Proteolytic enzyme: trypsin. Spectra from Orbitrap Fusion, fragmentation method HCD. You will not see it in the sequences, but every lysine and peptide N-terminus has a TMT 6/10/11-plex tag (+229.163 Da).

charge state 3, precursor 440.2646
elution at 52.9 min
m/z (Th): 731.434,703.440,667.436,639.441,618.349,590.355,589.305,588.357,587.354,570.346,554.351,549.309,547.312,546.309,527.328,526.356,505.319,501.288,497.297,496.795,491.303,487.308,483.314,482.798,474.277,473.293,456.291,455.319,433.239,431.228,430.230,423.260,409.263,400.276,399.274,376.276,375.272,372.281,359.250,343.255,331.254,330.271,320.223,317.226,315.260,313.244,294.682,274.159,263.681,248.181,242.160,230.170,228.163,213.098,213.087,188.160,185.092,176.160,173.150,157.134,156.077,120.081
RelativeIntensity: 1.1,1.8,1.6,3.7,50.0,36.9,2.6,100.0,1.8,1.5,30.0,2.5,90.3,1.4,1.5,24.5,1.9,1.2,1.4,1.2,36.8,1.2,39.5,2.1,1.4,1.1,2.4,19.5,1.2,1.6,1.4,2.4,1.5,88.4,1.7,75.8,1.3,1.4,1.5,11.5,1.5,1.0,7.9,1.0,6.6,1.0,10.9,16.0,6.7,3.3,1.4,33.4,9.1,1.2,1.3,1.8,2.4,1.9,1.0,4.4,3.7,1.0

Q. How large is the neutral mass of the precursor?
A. 1317.772 Da, where the mass equals 3 times (m/z − 1.00728).

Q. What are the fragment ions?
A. 376.28: y(1), 491.30: y(2), 588.36: y(3), 294.68: y(3)++, 343.26: b(1), 400.28: b(2), 547.31: b(3), 618.35: b(4), 731.43: b(5), 359.25: y(1)-NH3, 473.29: y(2)-H2O, 474.28: y(2)-NH3, 570.35: y(3)-H2O, 483.31: b(3)-CH4SO, 554.35: b(4)-CH4SO, 667.44: b(5)-CH4SO, 315.26: a(1), 372.28: a(2), 590.36: a(4), 703.44: a(5), 185.09: int(PD-CO), 213.09: int(PD), 230.17: tag ion

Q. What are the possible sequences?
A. LGM(ox)AIPDK [0.99]

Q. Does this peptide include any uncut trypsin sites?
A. Zero missed sites.